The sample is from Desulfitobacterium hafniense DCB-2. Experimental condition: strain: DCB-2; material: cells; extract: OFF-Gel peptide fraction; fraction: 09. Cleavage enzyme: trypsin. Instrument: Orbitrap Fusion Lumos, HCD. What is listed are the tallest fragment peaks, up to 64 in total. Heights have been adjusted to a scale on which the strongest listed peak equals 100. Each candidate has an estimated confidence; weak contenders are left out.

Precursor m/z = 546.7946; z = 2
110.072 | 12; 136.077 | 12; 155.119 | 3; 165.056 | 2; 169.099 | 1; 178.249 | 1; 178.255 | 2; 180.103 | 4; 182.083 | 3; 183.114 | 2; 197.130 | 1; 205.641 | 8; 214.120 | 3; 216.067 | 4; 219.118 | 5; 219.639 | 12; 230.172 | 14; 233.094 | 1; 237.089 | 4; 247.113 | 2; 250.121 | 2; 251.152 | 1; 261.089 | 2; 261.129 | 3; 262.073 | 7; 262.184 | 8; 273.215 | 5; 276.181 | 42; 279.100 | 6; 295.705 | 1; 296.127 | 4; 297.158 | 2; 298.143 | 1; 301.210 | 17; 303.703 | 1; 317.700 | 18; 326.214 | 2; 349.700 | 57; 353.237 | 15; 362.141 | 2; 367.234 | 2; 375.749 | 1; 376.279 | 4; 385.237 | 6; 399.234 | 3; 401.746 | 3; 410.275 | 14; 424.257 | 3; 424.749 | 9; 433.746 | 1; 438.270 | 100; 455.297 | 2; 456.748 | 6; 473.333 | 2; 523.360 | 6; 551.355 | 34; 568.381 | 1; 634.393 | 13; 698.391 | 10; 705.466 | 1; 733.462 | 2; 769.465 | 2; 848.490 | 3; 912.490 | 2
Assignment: (tmt)-AHLM(ox)VNY
Reliability: 99%
Modified residues: a TMT 6/10/11-plex tag on the N-terminus and oxidation on M4
Theoretical neutral mass: 1091.5637 Da
Explained intensity: 62%
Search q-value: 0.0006
Protein's organism: Desulfitobacterium hafniense
Residues the ladder does not order: none
Marked peaks: 110.072 [immonium H], 136.077 [immonium Y], 182.083 [y1], 214.120 [internal VN], 219.118 [internal M(ox)V-CO], 230.172 [cleaved tag], 247.113 [internal M(ox)V], 251.152 [internal HL], 261.129 [internal LM(ox)], 273.215 [a1], 279.100 [y2-NH3], 296.127 [y2], 301.210 [b1], 349.700 [b4 2+], 399.234 [b5 2+], 410.275 [a2], 438.270 [b2], 523.360 [a3], 551.355 [b3], 634.393 [b4-CH4SO], 698.391 [b4], 733.462 [b5-CH4SO]